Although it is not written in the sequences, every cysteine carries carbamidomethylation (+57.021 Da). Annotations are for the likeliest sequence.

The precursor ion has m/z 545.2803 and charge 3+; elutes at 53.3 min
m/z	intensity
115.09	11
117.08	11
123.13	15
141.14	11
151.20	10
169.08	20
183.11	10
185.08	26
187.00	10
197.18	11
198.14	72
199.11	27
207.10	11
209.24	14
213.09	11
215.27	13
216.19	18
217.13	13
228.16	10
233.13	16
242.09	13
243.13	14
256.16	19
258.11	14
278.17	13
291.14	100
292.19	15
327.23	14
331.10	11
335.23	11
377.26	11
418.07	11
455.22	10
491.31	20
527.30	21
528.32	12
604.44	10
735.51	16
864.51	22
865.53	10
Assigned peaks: a2 = 117.08 | b3-H2O = 242.09 | y2 = 278.17 | b4 = 331.10 | y3 = 377.26 | y4 = 491.31 | y5 = 604.44 | y6 or b15-H2O²⁺ = 735.51 | y7 = 864.51 | y7+i = 865.53
Candidate: GSDAALAALEMINVMK
Confidence in the match: very likely, 90%
Close rivals: none
Modifications: none | Molecular formula: C69H120N18O23S2 | Precursor mass error: -1.5 ppm | Matched intensity: 19% | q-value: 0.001 | Measured neutral mass: 1632.819 Da | Order taken from the database: G1-A4, A5-L9, E10-M11, M15-K16

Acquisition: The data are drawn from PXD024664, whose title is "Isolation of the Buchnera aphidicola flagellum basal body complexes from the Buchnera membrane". Sample from Buchnera aphidicola str. APS (Acyrthosiphon pisum). Recorded for this sample: strain: APS (symbiont of Acyrthosiphon pisum); material: Buchnera cells isolated from pea aphids; host: Acyrthosiphon pisum line LSR1, 4th instar. Protease for the digest: trypsin. Which instrument? Orbitrap Fusion. The fragment scans are low resolution (about ±0.5 m/z).